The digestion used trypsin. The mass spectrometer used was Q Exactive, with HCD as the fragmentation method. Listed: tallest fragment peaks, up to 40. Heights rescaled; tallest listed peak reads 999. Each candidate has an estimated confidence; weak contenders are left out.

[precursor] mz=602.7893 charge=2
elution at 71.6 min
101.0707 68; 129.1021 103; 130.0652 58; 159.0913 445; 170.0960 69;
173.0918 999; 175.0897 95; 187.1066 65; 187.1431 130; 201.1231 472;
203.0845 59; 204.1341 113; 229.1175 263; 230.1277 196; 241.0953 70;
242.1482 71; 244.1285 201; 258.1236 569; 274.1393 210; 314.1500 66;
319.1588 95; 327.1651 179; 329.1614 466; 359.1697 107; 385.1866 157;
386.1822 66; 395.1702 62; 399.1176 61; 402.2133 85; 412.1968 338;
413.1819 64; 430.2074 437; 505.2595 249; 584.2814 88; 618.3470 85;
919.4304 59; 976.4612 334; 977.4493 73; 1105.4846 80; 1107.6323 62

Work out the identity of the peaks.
{"y2 +GK": 204.13, "y3 +D": 319.16, "y5 +SV": 505.26, "y6 +I": 618.35, "y9 +N(deam)DA": 919.43, "y10 +G": 976.46, "y11 +E": 1105.48, "b2 +VE": 229.12, "y1-H2O": 129.10, "y2-NH3": 187.11, "a2": 201.12}

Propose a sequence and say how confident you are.
VEGN(deam)DAISVDGK 95%

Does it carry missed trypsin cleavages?
No site was missed.

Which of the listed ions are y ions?
y2, y3, y5, y6, y9, y10 and y11.

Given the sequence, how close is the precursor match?
The theoretical m/z is 602.7882, which gives an error of +1.8 ppm.

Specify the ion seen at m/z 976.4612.
The m/z 976.4612 peak is y10, meaning the last 10 residues (GNDAISVDGK), charge 1+.